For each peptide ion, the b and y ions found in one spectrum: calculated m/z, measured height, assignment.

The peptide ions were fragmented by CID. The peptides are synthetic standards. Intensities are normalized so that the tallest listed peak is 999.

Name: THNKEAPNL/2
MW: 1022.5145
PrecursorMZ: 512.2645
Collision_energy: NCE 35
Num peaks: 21
239.114 436 b2
241.130 12 b4++
246.145 55 y2
336.190 18 y6++
341.169 11 b6++
343.198 432 y3
353.157 67 b3
389.696 85 b7++
393.211 29 y7++
414.235 129 y4
446.717 452 b8++
461.741 315 y8++
481.252 195 b4
543.277 27 y5
610.294 92 b5
671.372 124 y6
681.331 602 b6
778.384 42 b7
785.415 999 y7
892.427 18 b8
922.474 5 y8

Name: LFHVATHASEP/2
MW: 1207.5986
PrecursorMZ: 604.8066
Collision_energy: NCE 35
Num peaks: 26
245.113 6 y2
261.160 4 b2
321.148 1 y6++
332.145 5 y3
335.190 1 b6++
398.219 49 b3
403.182 12 y4
403.719 12 b7++
406.201 1 y8++
439.238 22 b8++
474.730 149 y9++
482.754 30 b9++
497.287 46 b4
540.241 16 y5
547.275 999 b10++
568.324 23 b5
641.289 18 y6
669.372 16 b6
712.326 47 y7
806.431 22 b7
811.394 40 y8
877.468 36 b8
948.453 18 y9
964.500 74 b9
1093.542 260 b10
1095.522 4 y10

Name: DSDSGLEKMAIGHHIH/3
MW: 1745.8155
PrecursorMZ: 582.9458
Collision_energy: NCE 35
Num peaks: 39
203.066 69 b2
269.161 112 y2
272.143 59 y4++
300.654 144 y5++
318.093 45 b3
357.196 116 y6++
392.714 43 y7++
405.125 73 b4
406.220 98 y3
416.688 36 b8++
458.235 76 y8++
462.147 77 b5
482.208 128 b9++
517.727 161 b10++
522.282 124 y9++
543.279 258 y4
574.269 999 b11++
586.803 28 y10++
600.300 333 y5
602.779 91 b12++
643.345 133 y11++
671.856 415 y12++
713.384 210 y6
715.372 704 y13++
739.838 195 b14++
772.886 795 y14++
784.421 129 y7
796.380 817 b15++
816.402 74 y15++
832.368 80 b8
915.462 50 y8
963.409 57 b9
1034.446 121 b10
1043.557 8 y9
1147.530 31 b11
1172.599 1 y10
1204.551 17 b12
1341.610 3 b13
1342.705 7 y12